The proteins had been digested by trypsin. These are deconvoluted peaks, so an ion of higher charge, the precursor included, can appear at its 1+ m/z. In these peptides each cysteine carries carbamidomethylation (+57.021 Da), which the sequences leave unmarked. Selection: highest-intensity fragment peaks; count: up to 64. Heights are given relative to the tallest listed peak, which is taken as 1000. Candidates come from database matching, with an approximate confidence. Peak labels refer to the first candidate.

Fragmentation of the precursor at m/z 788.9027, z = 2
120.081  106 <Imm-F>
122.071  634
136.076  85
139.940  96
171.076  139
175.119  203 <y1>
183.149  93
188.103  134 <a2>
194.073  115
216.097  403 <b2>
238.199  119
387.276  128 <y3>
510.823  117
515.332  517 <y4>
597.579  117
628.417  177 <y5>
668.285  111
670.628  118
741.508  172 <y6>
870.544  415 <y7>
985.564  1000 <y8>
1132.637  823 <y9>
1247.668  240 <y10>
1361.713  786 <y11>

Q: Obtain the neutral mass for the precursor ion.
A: From (m/z − 1.00728) × 2 we get 1575.791 Da.

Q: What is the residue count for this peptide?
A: 13 residues.

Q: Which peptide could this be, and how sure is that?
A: NTNDFN(+0.98)ELIQIVR - 0.99

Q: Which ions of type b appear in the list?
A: b2.